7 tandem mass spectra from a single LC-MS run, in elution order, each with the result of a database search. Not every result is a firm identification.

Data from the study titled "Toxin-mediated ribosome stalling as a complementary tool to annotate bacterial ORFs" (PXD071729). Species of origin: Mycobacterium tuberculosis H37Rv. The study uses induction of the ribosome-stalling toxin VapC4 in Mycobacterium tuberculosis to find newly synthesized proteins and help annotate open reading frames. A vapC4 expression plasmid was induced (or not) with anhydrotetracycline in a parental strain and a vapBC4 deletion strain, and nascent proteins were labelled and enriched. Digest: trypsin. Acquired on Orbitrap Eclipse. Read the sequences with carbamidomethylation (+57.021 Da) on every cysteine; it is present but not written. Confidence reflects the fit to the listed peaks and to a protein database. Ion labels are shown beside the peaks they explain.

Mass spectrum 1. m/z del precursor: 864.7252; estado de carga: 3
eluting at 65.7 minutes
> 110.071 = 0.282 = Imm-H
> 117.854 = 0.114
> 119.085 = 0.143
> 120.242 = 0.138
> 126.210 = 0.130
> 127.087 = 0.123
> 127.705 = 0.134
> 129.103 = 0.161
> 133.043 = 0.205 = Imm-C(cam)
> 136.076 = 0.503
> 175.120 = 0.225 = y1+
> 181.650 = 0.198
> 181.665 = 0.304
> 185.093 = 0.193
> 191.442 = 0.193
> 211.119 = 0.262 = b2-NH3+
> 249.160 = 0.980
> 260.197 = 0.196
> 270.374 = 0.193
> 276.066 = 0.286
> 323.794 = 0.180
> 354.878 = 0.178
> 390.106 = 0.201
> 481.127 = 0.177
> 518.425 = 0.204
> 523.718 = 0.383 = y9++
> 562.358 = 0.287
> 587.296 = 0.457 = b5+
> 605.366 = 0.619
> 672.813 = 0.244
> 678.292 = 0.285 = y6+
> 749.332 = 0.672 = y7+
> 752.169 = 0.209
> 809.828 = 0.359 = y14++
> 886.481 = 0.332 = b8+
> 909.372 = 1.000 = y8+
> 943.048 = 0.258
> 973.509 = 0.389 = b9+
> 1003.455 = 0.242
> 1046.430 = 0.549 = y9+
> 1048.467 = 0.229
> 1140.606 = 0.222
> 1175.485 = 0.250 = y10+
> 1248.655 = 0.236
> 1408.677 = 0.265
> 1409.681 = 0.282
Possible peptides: {"ARPFDLVSSPSVCEHCASGCAQR with an M+1 precursor": "90%"}
Formula: C105H167N35O36S3 | Bond coverage: 9 of 22 | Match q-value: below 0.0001 | From protein: NADH-quinone oxidoreductase subunit G (nuoG, P9WIV9) | Precursor neutral mass: 2591.154 Da (M+1 peak) | Stretches of unproven order: A1-D5, L6-S8, P10-C13, S18-Q22

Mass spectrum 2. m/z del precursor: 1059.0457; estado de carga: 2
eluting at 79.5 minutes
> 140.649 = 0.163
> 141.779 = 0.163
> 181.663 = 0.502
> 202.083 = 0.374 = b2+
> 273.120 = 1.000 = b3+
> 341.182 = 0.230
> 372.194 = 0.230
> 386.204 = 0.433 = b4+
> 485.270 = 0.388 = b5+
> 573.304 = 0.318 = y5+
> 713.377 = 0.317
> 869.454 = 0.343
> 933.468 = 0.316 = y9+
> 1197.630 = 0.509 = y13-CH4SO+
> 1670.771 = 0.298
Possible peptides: {"SNAIVIAADGATVGVGM[Oxidation]GQVNR with an M+1 precursor": "90%"}
Formula: C87H150N28O31S | Bond coverage: 6 of 21 | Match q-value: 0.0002 | From protein: Bifunctional purine biosynthesis protein PurH (purH, P9WHM7) | Precursor neutral mass: 2116.077 Da (M+1 peak) | Stretches of unproven order: S1-N2, I6-V13, G14-M17, G18-R22

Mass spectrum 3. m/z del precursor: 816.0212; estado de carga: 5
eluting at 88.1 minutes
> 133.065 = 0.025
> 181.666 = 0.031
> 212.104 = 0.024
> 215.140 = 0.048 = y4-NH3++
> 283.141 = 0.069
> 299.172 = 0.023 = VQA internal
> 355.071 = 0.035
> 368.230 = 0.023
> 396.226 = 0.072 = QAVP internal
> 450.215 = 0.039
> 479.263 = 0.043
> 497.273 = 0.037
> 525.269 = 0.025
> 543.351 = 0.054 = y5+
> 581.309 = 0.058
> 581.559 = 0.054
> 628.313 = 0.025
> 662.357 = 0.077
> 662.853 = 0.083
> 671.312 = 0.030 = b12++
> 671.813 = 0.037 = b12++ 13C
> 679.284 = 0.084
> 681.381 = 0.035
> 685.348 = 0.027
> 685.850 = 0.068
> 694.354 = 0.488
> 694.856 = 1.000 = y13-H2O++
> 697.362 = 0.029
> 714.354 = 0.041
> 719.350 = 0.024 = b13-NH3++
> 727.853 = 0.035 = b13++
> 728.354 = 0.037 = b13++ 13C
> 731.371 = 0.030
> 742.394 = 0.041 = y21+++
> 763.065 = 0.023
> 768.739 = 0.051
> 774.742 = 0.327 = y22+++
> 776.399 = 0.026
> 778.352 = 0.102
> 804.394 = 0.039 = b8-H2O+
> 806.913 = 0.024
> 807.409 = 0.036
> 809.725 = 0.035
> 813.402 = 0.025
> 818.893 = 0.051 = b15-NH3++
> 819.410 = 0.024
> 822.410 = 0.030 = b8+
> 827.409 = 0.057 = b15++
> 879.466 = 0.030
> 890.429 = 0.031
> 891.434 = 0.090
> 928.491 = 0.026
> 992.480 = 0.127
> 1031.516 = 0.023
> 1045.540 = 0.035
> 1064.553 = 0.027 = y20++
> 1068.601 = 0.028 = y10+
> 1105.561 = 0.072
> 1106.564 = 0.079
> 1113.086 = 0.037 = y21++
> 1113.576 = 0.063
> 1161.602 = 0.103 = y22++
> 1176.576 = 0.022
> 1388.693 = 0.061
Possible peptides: {"ESVQAHGIYNQNLQAVPPTGSISYINHSTSSIHPIVSK with an M+2 precursor": "60%"}
Precursor neutral mass: 4075.070 Da (M+2 peak)

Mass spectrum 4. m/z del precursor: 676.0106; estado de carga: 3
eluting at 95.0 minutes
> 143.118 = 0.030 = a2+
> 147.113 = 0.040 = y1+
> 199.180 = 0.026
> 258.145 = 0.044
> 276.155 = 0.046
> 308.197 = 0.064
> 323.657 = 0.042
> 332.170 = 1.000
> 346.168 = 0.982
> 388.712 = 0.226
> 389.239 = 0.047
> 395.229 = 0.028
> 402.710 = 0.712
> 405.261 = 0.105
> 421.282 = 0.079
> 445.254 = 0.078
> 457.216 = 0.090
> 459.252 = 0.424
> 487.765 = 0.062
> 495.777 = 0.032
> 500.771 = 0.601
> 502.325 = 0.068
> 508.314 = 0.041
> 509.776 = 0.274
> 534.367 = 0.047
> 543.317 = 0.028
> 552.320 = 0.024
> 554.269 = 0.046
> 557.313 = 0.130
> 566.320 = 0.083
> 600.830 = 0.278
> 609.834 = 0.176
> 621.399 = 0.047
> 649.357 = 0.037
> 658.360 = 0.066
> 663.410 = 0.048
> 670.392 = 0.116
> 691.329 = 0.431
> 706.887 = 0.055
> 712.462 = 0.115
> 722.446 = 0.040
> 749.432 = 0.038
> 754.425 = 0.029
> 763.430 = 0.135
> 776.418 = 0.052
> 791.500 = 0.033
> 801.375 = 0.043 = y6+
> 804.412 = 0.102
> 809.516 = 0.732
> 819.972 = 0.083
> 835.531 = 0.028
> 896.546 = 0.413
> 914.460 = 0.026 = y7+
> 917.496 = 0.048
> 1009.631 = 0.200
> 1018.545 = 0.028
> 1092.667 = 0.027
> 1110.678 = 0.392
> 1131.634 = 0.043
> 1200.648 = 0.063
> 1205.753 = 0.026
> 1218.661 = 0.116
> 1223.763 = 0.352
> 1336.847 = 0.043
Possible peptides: {"GLTANEPSEVLIWEMHAK with an M+1 precursor": "35%"}
Precursor neutral mass: 2025.010 Da (M+1 peak)

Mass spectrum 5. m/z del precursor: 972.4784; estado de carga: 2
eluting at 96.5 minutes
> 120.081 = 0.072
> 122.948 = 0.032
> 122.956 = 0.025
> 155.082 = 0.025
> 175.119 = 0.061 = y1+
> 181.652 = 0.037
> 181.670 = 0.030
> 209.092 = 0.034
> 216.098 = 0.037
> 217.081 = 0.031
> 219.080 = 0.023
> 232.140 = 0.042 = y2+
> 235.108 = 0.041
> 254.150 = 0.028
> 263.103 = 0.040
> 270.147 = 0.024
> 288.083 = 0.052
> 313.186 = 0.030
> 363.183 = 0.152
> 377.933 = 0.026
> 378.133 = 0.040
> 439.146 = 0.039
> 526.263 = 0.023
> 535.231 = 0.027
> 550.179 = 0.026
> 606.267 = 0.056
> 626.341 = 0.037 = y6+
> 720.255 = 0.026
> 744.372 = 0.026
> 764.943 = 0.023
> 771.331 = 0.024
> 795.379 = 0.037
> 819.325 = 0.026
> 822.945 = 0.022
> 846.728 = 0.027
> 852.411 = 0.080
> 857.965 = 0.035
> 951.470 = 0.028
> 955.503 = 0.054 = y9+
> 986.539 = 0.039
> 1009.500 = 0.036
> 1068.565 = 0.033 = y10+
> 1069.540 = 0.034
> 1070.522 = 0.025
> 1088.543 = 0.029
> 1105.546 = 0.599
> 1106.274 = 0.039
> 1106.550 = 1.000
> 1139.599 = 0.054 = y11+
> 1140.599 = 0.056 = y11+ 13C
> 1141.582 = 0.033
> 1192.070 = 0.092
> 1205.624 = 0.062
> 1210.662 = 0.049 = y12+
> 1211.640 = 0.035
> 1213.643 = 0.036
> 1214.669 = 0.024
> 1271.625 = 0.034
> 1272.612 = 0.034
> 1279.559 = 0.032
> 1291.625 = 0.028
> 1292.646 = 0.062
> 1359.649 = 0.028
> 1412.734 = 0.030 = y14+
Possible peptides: {"TPTACAMAALTLDHLSGGR with an M+1 precursor": "80%"}
Precursor neutral mass: 1942.942 Da (M+1 peak)

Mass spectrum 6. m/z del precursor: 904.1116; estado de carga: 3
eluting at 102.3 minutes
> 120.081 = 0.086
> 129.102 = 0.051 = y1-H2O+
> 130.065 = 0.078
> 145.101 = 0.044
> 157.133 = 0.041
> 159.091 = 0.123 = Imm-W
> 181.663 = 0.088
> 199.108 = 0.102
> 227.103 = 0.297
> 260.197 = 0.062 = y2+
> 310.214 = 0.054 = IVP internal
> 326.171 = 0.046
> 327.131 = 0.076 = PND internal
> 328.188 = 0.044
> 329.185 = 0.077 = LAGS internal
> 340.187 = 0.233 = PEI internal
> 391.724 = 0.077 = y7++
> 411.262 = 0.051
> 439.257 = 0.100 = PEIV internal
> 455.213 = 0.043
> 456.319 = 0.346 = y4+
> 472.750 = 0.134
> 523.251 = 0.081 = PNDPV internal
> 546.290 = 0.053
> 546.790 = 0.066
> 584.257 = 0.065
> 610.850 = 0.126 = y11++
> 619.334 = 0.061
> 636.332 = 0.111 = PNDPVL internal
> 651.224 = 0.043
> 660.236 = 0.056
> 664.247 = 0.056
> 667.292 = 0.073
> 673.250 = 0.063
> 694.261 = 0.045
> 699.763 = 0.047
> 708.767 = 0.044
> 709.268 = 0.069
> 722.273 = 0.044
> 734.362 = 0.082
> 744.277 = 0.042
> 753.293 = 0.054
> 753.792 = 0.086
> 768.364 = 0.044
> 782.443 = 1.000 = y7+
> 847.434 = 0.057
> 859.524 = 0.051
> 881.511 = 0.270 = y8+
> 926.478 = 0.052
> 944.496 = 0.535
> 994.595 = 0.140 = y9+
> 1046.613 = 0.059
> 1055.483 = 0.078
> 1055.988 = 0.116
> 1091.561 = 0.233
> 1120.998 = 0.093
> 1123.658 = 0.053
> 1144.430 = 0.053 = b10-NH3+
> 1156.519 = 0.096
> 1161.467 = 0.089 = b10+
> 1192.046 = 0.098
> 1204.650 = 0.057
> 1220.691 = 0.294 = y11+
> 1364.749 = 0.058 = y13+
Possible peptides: {"VSWGSNWDDNLAGSPEIVPNDPVLK with an M+1 precursor": "90%"}
Formula: C121H181N31O40 | Bond coverage: 8 of 24 | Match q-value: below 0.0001 | From protein: Probable respiratory nitrate reductase (Beta chain) NarH (narH, O06560) | Precursor neutral mass: 2709.313 Da (M+1 peak) | Stretches of unproven order: V1-N10, L11-A12, G13-S14, P15-E16, P19-D21, P22-V23, L24-K25

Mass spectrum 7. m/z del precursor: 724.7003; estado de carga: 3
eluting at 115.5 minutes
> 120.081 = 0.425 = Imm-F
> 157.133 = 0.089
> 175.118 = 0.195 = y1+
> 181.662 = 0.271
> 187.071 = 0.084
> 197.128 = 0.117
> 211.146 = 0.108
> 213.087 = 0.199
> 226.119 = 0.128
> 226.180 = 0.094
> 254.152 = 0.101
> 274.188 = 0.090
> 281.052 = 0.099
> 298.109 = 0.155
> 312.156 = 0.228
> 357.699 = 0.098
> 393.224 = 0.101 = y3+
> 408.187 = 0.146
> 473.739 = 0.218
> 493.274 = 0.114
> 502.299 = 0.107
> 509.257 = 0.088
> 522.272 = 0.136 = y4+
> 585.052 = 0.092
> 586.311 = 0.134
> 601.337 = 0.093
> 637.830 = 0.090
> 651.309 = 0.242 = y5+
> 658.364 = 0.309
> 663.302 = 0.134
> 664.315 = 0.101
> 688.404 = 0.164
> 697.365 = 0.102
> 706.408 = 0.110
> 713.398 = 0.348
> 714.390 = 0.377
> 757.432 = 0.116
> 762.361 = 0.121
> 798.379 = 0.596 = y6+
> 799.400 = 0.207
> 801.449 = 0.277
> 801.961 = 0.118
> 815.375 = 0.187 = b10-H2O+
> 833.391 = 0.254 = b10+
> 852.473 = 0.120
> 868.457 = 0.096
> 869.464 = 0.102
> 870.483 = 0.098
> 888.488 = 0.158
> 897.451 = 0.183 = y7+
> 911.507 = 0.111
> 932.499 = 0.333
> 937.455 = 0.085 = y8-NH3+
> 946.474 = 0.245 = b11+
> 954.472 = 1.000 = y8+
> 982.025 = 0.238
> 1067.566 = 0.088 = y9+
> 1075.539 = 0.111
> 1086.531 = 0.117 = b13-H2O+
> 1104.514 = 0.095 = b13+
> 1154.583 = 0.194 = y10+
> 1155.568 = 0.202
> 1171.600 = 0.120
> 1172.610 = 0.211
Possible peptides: {"AAGAAM[Oxidation]ATTALASLGVFEEAFR with an M+1 precursor": "99%"}
Formula: C95H151N25O31S | Bond coverage: 11 of 21 | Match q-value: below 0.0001 | From protein: ESX-5 secretion system protein EccA5 (eccA5, P9WPI1) | Precursor neutral mass: 2171.079 Da (M+1 peak) | Stretches of unproven order: A1-A10, A20-F21